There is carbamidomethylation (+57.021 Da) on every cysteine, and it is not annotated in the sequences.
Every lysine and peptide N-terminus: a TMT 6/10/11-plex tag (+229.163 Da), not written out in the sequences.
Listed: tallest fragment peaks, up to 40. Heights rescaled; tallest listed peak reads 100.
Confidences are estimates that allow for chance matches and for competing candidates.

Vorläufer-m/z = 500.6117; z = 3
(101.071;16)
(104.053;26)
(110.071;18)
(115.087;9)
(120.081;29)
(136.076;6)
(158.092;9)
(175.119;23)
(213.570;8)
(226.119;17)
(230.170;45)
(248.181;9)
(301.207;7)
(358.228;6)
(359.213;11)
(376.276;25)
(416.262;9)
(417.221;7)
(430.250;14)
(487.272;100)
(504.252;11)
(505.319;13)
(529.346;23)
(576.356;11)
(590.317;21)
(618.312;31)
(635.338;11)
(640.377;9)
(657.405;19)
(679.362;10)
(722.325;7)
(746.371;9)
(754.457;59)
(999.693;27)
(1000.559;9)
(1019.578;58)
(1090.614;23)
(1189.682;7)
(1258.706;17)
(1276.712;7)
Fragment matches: 101.07 imm. Q, 104.05 imm. M, 158.09 y1-NH3, 175.12 y1, 226.12 int(QP), 230.17 whole tag, 359.21 b1, 416.26 y3, 430.25 b2, 487.27 b3, 529.35 y4, 590.32 a4, 618.31 b4, 640.38 y5-NH3, 657.41 y5, 746.37 b5, 754.46 y6
Best candidate: EAGMQPQLQIR, 0.99
Modified residues: only the fixed ones; Formula: C61[13C]4H111N18[15N]O19S; Monoisotopic mass: 1498.8129 Da; Mass error: +0.3 ppm; Matched intensity: 57%; Bond coverage: 9 of 10; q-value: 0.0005; Protein: Hypoxia up-regulated protein 1 (HYOU1, Q9Y4L1); Taxon: Homo sapiens; Residues whose order the peaks leave open: Q9-I10

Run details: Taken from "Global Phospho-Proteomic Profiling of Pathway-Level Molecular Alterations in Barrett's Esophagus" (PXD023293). The sample was sourced from Homo sapiens. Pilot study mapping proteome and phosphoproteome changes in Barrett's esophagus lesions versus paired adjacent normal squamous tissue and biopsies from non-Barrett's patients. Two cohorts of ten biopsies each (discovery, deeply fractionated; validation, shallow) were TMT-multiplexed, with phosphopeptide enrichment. The sample: material: esophageal biopsy; multiplexed: Barrett's esophagus, paired adjacent normal and non-Barrett's control biopsies. Proteins were digested with trypsin. Instrument used: Q Exactive HF-X. These are deconvoluted peaks, so an ion of higher charge, the precursor included, can appear at its 1+ m/z.